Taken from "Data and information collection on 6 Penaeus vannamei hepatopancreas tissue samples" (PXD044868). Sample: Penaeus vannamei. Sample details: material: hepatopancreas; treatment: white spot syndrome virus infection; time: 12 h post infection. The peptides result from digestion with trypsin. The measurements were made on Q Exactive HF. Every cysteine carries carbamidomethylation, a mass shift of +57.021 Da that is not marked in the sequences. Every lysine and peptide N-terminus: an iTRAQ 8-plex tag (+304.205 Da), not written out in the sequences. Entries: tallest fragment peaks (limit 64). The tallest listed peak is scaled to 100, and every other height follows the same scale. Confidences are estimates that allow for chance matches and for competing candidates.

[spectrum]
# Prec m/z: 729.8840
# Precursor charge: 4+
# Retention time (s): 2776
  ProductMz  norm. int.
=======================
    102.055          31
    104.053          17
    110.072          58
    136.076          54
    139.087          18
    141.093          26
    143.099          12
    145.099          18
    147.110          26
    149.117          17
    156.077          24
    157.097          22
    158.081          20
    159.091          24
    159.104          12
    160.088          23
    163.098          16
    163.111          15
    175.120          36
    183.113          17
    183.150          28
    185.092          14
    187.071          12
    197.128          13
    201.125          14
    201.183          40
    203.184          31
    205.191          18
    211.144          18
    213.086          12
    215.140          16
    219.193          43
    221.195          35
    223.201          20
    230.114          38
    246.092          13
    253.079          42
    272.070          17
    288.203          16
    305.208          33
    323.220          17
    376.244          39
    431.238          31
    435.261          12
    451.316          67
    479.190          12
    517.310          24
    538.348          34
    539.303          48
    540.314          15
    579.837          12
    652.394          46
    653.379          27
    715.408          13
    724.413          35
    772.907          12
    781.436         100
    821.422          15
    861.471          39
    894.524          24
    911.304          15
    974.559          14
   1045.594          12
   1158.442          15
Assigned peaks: y1 +K = 451.316, y2 +S = 538.348, y3 +N[Deamidated] = 653.379, y4 +A = 724.413, y5 +H = 861.471, y5++ = 431.238, y6 +I = 974.559, y7 +A = 1045.594, y8++ +L = 579.837, y11++ +DGV = 715.408, y12++ +D = 772.907, b1 +A = 376.244, b2 +Y = 539.303, b3 +I = 652.394, b4 +E = 781.436, b5 +I = 894.524, internal-GV = 157.097, internal-AN[Deamidated] = 187.071, internal-IT-H2O = 197.128, internal-IT = 215.140, immonium E = 102.055, immonium M = 104.053, immonium H = 110.072, immonium Y = 136.076
Call: AYIEITTM[Oxidation]EDDGVLAIHAN[Deamidated]SK (prob. 99%)
Modified residues: oxidation on M8 and deamidation on N19; Elemental formula: C113[13C]14H206N30[15N]2O43S; Calculated mass: 2915.5048 Da; Matched intensity: 47%; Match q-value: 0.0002; Observed mass: 2915.507 Da